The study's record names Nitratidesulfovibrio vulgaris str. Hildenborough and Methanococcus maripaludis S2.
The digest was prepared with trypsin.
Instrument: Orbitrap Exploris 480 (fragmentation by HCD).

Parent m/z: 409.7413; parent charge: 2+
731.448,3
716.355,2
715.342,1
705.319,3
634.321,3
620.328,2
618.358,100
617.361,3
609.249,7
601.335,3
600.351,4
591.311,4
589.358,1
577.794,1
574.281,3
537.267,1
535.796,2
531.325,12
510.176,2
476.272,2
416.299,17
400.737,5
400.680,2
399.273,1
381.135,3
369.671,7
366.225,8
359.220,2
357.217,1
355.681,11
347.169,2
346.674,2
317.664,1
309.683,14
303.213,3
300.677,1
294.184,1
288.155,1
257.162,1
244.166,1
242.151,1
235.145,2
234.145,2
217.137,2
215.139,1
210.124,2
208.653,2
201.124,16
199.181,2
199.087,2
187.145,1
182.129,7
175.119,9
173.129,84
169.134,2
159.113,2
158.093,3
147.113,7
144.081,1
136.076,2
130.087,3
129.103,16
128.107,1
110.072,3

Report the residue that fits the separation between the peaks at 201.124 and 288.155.
For a gap of 87.031, the match is serine (S), with residue mass 87.032.

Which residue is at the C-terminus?
R = arginine.

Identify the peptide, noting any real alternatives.
1. SLSDLKR - 99%

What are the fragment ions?
y1-NH3+ 158.093, a2+ 173.129, y1+ 175.119, b2+ 201.124, y4-H2O++ 257.162, b3+ 288.155, y5-H2O++ 300.677, y2+ 303.213, y5++ 309.683, y6-H2O++ 357.217, y6++ 366.225, y3-NH3+ 399.273, p-H2O++ 400.737, y3+ 416.299, y4+ 531.325, y5-H2O+ 600.351, y5-NH3+ 601.335, y5+ 618.358, y6+ 731.448